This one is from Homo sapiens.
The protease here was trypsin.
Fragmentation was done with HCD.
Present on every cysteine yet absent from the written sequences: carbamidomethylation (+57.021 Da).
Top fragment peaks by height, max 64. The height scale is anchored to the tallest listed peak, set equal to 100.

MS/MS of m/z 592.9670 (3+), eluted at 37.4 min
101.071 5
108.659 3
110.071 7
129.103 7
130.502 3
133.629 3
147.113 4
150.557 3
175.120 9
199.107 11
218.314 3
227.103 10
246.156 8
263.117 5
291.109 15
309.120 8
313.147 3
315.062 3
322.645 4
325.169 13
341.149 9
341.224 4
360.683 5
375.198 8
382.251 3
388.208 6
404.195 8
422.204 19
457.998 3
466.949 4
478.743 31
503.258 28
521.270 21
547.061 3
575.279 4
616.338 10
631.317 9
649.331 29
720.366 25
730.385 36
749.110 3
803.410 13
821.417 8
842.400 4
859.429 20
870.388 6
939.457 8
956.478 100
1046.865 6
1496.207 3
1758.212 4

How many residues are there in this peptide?
15 residues long.

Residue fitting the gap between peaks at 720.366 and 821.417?
The gap is 101.051, which matches threonine (T), residue mass 101.048.

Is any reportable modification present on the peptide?
Yes, the peptide has acetylation on the N-terminus.

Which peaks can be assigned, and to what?
m/z 175.12: y(1)
m/z 246.16: y(2)
m/z 375.20: y(3)
m/z 503.26: y(4)
m/z 616.34: y(5)
m/z 730.39: y(6)
m/z 859.43: y(7)
m/z 956.48: y(8)
m/z 478.74: y(8)^2
m/z 803.41: y(14)^2
m/z 309.12: b(2)
m/z 422.20: b(3)
m/z 521.27: b(4)
m/z 649.33: b(5)
m/z 325.17: b(5)^2
m/z 720.37: b(6)
m/z 360.68: b(6)^2
m/z 821.42: b(7)
m/z 842.40: y(7)-17
m/z 939.46: y(8)-17
m/z 291.11: b(2)-18
m/z 404.20: b(3)-18
m/z 631.32: b(5)-18
m/z 199.11: int. TP
m/z 227.10: int. PE
m/z 101.07: Imm-Q
m/z 110.07: Imm-H

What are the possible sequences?
(ac)-EHLVQATPENLQEAR
Probability correct: 0.99